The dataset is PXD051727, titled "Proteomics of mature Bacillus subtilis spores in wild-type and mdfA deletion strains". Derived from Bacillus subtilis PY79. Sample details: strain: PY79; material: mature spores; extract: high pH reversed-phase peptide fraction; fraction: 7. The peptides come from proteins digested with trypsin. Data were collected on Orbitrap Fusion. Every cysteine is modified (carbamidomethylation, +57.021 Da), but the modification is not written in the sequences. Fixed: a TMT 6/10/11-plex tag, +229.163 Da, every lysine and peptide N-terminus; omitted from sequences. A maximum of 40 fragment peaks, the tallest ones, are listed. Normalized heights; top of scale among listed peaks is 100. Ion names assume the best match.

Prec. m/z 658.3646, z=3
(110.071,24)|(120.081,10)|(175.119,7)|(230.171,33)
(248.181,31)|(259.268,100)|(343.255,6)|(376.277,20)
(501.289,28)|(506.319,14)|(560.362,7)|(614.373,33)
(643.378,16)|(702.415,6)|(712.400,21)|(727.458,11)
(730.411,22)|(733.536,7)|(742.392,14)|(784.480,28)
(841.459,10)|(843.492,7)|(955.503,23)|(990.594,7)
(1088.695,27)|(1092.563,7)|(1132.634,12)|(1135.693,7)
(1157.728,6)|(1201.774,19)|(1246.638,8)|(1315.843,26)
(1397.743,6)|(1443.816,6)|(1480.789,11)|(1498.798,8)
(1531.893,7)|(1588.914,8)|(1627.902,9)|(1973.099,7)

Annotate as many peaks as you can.
175.12 -> y1, 742.39 -> y6, 841.46 -> y7, 955.50 -> y8, 1092.56 -> y9, 1246.64 -> y11, 501.29 -> b3, 614.37 -> b4, 727.46 -> b5, 784.48 -> b6, 1132.63 -> b9, 1973.10 -> precursor, 110.07 -> Imm-H, 120.08 -> Imm-F, 230.17 -> intact tag

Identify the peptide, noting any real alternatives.
1. AAELIGPHNVYSFGIR 99%
Probable second peptide in the scan: IYHSLIQSGADAITM[Oxidation]GNHTWDKK/5 at m/z 658.76, with 376.28 -> y1, 506.32 -> b2, 643.38 -> b3, 730.41 -> b4, 733.54 -> y2, 843.49 -> b5, 1135.69 -> y5, 1443.82 -> y8